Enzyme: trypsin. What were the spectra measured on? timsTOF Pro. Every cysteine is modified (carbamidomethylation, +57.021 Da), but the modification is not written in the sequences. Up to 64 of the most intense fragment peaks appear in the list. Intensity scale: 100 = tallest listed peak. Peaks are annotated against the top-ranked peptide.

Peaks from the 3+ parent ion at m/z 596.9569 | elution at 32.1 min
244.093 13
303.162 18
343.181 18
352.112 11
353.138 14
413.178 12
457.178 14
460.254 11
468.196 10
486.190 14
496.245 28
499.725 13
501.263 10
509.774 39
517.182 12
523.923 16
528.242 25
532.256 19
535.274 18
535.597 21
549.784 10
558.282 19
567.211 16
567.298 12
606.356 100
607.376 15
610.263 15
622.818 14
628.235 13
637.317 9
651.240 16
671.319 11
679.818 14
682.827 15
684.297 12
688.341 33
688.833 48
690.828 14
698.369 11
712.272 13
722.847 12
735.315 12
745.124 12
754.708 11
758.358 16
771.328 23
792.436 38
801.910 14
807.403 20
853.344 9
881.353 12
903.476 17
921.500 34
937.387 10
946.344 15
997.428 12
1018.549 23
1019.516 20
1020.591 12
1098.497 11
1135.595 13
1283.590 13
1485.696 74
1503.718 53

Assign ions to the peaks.
606.36 y_5
792.44 y_6
921.50 y_7
1018.55 y_8
509.77 y_8^2+
688.34 y_11^2+
1503.72 y_12
801.91 y_13^2+
528.24 b_5
771.33 b_7
997.43 b_9
903.48 y_7-H2O
501.26 y_8-NH3^2+
558.28 y_9-NH3^2+
679.82 y_11-NH3^2+
1485.70 y_12-H2O
244.09 internal NE

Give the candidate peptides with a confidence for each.
ADVQNENPEWPAYKK
Estimated confidence: almost certain, 99%

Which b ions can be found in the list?
b5, b7 and b9.